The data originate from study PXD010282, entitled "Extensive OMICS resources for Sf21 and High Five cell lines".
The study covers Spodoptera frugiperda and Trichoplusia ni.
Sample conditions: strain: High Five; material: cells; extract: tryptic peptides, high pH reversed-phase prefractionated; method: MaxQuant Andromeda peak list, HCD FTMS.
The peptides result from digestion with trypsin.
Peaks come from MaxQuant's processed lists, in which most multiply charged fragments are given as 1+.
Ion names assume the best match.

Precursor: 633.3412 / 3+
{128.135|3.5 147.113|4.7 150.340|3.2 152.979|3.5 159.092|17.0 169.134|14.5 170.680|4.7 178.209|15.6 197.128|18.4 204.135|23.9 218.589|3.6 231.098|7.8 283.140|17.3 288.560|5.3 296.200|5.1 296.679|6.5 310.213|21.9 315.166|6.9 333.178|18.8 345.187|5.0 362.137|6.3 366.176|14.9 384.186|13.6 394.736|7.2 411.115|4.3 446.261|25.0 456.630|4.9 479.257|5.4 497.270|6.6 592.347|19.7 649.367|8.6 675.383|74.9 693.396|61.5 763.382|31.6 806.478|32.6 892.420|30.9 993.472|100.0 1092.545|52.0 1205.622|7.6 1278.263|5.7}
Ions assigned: {"y1": 147.11, "imm W": 159.09, "a2": 169.13, "b2": 197.13, "y2": 204.14, "int. TE": 231.10, "int. PGQ": 283.14, "b3": 310.21, "y3-H2O": 315.17, "y3": 333.18, "int. TEM": 362.14, "int. PGQT": 384.19, "y4": 446.26, "int. PGQTL": 497.27, "b6": 592.35, "b7-H2O": 675.38, "b7": 693.40, "y6": 763.38, "b8": 806.48, "y7": 892.42, "y8": 993.47, "y9": 1092.55, "y10": 1205.62}
Sequence: PVLPGQTLVTEMWLEGK
Conf.: confident
Modified residues: none
Molecular formula: C87H140N20O25S
Precursor mass error: -0.1 ppm
Matched intensity: 85%
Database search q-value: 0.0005
Source protein: Peroxisomal multifunctional enzyme type 2 (LOC113504311, A0A7E5WQC5)
Protein's organism: Trichoplusia ni
Precursor neutral mass: 1897.002 Da